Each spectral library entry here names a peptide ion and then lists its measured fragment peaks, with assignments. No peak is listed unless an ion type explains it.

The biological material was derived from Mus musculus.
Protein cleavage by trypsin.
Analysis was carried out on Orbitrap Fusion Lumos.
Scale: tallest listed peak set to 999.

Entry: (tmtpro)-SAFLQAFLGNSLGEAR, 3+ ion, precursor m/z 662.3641
120.080; I=339 imm F
175.119; I=110 y1
242.149; I=83 internal LQ
246.156; I=109 y2
305.214; I=144 intact tag
392.246; I=92 b1
432.220; I=80 y4
463.283; I=198 b2
545.303; I=54 y5
582.357; I=86 a3
610.351; I=999 b3
632.336; I=70 y6
695.441; I=34 a4
723.435; I=591 b4
746.378; I=101 y7
786.373; I=95 y8-17
803.399; I=627 y8
851.490; I=279 b5
899.456; I=32 y9-17
916.483; I=303 y9
922.531; I=302 b6
1063.551; I=189 y10
1069.598; I=36 b7
1134.588; I=129 y11
Match confidence: almost certain